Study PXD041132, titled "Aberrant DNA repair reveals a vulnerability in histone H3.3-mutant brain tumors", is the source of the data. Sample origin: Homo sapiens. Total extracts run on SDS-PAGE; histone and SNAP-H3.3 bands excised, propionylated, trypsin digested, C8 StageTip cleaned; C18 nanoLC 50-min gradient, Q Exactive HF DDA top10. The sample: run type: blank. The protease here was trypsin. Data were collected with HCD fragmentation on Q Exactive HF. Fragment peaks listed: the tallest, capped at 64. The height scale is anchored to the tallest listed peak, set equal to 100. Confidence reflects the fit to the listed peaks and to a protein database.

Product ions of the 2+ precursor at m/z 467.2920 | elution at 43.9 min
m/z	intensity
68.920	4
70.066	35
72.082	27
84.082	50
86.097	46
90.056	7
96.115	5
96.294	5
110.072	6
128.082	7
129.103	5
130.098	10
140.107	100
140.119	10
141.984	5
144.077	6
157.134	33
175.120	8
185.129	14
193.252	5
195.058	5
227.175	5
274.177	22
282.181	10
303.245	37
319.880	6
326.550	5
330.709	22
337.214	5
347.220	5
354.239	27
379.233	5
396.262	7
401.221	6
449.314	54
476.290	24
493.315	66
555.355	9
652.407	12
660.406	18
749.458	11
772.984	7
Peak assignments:
70.066,imm P
86.097,imm L/I
90.056,y1
157.134,a2
185.129,b2
274.177,y2
282.181,b3
330.709,b6++
379.233,b4
476.290,b5
555.355,y4
652.407,y5
660.406,b6
749.458,y6
Candidate: LAPPPK(prop)K(prop)A (0.90)
Mods: propionylation on K6 and propionylation on K7
Chemical formula: C45H76N10O11
Calculated mass: 932.5695 Da
Precursor error: -0.1 ppm
Bonds covered: 6 of 7
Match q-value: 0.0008
Protein: Astrocytic phosphoprotein PEA-15 (PEA15, Q15121)
Protein positions: 123-130
Residues the ladder does not order: L1-A2